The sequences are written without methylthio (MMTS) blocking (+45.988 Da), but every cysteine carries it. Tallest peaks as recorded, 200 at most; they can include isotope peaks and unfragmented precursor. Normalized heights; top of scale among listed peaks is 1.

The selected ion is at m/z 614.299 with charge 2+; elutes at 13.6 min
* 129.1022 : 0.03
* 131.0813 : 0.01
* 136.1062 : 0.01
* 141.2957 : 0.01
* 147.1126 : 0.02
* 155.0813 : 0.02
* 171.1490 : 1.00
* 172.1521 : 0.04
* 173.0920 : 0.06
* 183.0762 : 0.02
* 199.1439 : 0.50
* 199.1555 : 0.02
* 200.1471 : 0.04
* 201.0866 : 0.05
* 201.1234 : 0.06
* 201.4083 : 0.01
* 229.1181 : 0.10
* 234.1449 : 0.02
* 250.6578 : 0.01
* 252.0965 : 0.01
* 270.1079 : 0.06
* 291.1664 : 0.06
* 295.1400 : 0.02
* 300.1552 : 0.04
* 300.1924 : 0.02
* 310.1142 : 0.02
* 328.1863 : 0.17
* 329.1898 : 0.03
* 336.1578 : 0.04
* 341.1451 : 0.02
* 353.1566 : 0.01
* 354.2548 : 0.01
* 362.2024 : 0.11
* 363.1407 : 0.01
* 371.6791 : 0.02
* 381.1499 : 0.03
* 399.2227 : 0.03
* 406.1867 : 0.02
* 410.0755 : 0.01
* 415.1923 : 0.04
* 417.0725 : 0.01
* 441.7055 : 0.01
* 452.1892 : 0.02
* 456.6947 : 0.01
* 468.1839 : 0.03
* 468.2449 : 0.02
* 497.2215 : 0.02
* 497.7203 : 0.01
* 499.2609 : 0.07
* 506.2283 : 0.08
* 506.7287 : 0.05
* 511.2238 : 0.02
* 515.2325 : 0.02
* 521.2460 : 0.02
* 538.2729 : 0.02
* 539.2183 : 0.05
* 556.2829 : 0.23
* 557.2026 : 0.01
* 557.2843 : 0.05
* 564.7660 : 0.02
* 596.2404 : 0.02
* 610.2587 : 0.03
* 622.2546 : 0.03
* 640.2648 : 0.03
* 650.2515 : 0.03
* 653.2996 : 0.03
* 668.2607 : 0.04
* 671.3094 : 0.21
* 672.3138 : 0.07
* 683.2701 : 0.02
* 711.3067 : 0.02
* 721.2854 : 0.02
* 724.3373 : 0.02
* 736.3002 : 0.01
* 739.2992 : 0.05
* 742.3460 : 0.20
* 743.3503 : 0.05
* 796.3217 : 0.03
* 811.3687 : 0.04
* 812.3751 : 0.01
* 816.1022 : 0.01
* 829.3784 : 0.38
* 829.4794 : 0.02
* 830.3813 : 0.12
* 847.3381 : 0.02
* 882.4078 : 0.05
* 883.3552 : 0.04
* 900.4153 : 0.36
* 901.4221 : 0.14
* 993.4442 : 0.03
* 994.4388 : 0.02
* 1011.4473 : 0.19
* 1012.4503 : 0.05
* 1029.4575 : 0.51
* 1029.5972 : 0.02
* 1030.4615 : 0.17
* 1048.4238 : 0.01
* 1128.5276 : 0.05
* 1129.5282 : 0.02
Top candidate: VVEASAN[Deamidated]GHAGSK [99%]
Calculated monoisotopic mass: 1226.5891 Da
Explained intensity: 85%
Organism: Marchantia polymorpha
Residues whose order the peaks leave open: none
What each peak is: 129.1022 (y(1)-H2O), 147.1126 (y(1)), 171.1490 (a(2)), 172.1521 (a(2) iso1), 173.0920 (EA-CO internal), 183.0762 (EA-H2O internal), 199.1439 (b(2)), 200.1471 (b(2) iso1), 201.0866 (EA internal), 201.1234 (VE-CO internal), 229.1181 (VE internal), 234.1449 (y(2)), 291.1664 (y(3)), 300.1552 (VEA internal), 300.1924 (a(3)), 310.1142 (N[Deamidated]GH internal), 328.1863 (b(3)), 329.1898 (b(3) iso1), 336.1578 (y(7)++), 353.1566 (HAGS internal), 362.2024 (y(4)), 371.6791 (y(8)++), 381.1499 (AN[Deamidated]GH internal), 399.2227 (b(4)), 406.1867 (y(9)-H2O++), 415.1923 (y(9)++), 441.7055 (y(10)-H2O++), 468.2449 (b(5)-H2O), 499.2609 (y(5)), 506.2283 (y(11)-H2O++), 506.7287 (y(11)-H2O++ iso1), 515.2325 (y(11)++), 538.2729 (y(6)-H2O), 556.2829 (y(6)), 557.2843 (y(6) iso1), 564.7660 (y(12)++), 653.2996 (y(7)-H2O), 671.3094 (y(7)), 672.3138 (y(7) iso1), 724.3373 (y(8)-H2O), 742.3460 (y(8)), 743.3503 (y(8) iso1), 811.3687 (y(9)-H2O), 812.3751 (y(9)-H2O iso1), 829.3784 (y(9)), 830.3813 (y(9) iso1), 882.4078 (y(10)-H2O), 900.4153 (y(10)), 901.4221 (y(10) iso1), 1011.4473 (y(11)-H2O), 1012.4503 (y(11)-H2O iso1), 1029.4575 (y(11)), 1030.4615 (y(11) iso1), 1128.5276 (y(12)), 1129.5282 (y(12) iso1)

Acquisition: Sample origin: Marchantia polymorpha. Peptides were produced with trypsin as the protease. Mass spectrometer Orbitrap Exploris 480, fragmentation HCD.